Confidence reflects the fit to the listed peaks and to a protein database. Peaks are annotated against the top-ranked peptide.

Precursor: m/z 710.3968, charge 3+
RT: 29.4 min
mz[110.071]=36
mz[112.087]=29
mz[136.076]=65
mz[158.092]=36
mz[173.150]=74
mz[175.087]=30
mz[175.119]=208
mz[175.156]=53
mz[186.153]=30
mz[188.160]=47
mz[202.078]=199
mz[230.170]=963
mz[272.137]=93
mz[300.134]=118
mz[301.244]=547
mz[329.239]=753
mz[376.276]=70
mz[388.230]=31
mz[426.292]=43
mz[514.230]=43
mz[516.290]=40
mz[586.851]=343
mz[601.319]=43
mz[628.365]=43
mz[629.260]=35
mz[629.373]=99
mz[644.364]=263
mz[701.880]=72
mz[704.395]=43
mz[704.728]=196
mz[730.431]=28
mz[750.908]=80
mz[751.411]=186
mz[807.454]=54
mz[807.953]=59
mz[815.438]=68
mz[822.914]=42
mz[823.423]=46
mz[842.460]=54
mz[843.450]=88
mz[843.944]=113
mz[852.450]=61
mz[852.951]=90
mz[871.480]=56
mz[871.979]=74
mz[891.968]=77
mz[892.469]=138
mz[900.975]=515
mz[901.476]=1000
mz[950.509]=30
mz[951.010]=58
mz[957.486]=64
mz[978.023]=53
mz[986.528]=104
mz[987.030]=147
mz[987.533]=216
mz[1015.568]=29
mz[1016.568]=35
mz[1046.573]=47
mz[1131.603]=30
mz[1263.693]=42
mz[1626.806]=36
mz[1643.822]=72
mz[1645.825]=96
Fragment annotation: 175.119 (y1) | 388.230 (y3) | 516.290 (y4) | 629.373 (y5) | 815.438 (y7) | 586.851 (y8(2+)) | 644.364 (y9(2+)) | 701.880 (y10(2+)) | 751.411 (y11(2+)) | 852.450 (y12(2+)) | 900.975 (y13(2+)) | 329.239 (b1) | 426.292 (b2) | 628.365 (b3) | 842.460 (b5) | 957.486 (b6) | 750.908 (b9(2+)) | 807.454 (b10(2+)) | 871.480 (b11(2+)) | 158.092 (y1-NH3) | 272.137 (y2-NH3) | 843.450 (y12-H2O(2+)) | 843.944 (y12-NH3(2+)) | 891.968 (y13-H2O(2+)) | 892.469 (y13-NH3(2+)) | 301.244 (a1) | 704.395 (precursor-H2O(3+)) | 704.728 (precursor-NH3(3+)) | 300.134 (int. PW(+15.99)) | 514.230 (int. PW(+15.99)VD) | 629.260 (int. PW(+15.99)VDD) | 112.087 (imm. R-NH3) | 230.170 (intact tag) | 807.953 (b10(2+) 13C) | 852.951 (y12(2+) 13C) | 871.979 (b11(2+) 13C) | 901.476 (y13(2+) 13C)
What it could be:
1. (+229.16)-VPW(+15.99)VDDK(+229.16)GEIQVNR (0.90)
Modifications: a TMT 6/10/11-plex tag on the N-terminus, oxidation on W3 and a TMT 6/10/11-plex tag on K7
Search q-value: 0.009
Order taken from the database: G8-E9, V12-N13

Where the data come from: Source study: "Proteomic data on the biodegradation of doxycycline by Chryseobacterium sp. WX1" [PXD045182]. Taxon: Chryseobacterium sp. P567. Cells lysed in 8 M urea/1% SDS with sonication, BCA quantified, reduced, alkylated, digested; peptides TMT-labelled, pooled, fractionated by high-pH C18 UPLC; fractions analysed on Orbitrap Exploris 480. The sample: strain: WX1; material: cells; time: 24 h; medium: doxycycline degradation medium. The peptides come from proteins digested with trypsin. Instrument: Orbitrap Exploris 480; fragmentation: HCD.